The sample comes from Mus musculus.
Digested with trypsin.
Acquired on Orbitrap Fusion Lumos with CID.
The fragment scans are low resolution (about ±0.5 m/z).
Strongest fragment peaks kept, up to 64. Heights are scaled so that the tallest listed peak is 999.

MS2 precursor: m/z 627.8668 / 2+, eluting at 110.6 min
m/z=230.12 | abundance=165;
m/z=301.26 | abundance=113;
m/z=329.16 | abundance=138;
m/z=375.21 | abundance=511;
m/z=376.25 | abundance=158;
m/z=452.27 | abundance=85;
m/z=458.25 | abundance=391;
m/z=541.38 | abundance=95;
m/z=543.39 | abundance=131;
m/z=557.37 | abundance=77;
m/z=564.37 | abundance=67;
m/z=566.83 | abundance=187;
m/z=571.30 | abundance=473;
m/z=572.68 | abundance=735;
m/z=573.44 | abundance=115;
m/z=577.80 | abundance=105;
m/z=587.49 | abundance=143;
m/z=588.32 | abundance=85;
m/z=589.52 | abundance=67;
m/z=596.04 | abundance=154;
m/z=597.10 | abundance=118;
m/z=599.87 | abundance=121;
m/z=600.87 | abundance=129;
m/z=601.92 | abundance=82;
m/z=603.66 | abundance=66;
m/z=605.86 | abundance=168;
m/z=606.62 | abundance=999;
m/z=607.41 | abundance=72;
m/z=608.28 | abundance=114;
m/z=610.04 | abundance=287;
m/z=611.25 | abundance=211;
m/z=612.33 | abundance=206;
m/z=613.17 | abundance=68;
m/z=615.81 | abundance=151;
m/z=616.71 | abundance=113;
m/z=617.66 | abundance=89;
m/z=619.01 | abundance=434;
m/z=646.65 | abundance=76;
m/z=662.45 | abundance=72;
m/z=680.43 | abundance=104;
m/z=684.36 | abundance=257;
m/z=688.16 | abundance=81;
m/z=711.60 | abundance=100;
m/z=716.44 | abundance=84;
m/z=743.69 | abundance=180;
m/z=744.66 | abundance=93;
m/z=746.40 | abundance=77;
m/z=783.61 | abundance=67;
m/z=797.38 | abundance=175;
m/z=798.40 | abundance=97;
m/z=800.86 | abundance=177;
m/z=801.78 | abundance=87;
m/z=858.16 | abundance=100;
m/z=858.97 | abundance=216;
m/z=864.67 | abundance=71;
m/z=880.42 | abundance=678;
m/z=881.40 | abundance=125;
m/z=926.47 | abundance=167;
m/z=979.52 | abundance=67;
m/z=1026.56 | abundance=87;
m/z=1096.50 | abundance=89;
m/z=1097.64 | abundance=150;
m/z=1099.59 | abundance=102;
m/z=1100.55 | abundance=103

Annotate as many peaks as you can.
375.21 y3
684.36 y6
797.38 y7
926.47 y8
329.16 b1
458.25 b2
571.30 b3
880.42 b6
979.52 b7
301.26 a1
543.39 a3
619.01 precursor-H2O++
376.25 y3 isotope
798.40 y7 isotope
881.40 b6 isotope

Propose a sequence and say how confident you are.
(tmt)-VELPPDVTR (confidence 0.99)

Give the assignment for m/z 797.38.
m/z 797.38 is due to y7, that is, the last 7 residues (LPPDVTR), charge 1+.

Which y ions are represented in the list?
y3, y6, y7 and y8.